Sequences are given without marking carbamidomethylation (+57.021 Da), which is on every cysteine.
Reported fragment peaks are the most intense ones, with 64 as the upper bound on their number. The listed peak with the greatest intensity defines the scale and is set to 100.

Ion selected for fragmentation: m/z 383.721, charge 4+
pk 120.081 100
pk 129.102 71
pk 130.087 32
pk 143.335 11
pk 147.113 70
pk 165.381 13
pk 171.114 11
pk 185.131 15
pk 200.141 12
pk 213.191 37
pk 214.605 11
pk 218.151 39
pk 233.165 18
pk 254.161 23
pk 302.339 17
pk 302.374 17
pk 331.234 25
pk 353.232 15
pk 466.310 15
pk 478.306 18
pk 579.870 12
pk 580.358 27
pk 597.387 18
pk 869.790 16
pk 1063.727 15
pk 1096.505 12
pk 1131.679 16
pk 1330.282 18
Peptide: RPVLNKGDSSFIAK 99%
PTMs: none
Chemical formula: C68H114N20O20
Monoisotopic mass: 1530.8518 Da
Intensity explained: 66%
Bond coverage: 8 of 13
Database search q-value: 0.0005
Observed mass: 1530.855 Da
Order taken from the database: R1-P2, K6-S10
Peak identities: imm F = 120.081, y1-H2O = 129.102, y1-NH3 = 130.087, y1 = 147.113, int. IA = 185.131, y2-H2O = 200.141, y2 = 218.151, b2 = 254.161, y3 = 331.234, b3 = 353.232, b4 = 466.310, y4 = 478.306, b5 = 580.358

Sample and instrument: Sample: Saccharomyces cerevisiae. Sample details: material: isolated mitochondria; extract: digitonin-solubilised protein complexes, blue native gel slice; fraction: gel slice 113. Digestion protease: trypsin. Spectra were acquired on Orbitrap Exploris 480.